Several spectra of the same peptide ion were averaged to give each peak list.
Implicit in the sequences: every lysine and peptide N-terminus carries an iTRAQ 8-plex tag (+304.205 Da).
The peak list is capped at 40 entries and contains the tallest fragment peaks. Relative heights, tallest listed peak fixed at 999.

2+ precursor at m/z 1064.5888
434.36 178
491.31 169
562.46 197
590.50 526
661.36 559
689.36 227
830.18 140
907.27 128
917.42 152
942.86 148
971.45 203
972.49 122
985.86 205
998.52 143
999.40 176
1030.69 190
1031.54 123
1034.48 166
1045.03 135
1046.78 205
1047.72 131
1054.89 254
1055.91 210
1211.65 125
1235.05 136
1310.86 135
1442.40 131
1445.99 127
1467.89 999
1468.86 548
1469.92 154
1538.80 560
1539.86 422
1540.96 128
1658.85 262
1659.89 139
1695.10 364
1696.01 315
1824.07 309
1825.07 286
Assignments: 434.36: b1, 491.31: b2, 562.46: a3, 590.50: b3, 661.36: b4, 689.36: y5, 917.42: y7, 985.86: b7, 1030.69: y8, 1031.54: y8+i, 1211.65: b9, 1310.86: b10, 1467.89: y12, 1468.86: y12+i, 1538.80: y13, 1539.86: y13+i, 1695.10: y15, 1696.01: y15+i
Peptide candidates:
1. EGVAPINLIVETEFHR (secure)
Elemental formula: C89[13C]7H154N25[15N]O28
Explained intensity: 61%

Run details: Sample organism: Arabidopsis thaliana. Spectra were acquired by CID fragmentation. MS2 resolution: low (0.5 m/z tolerance).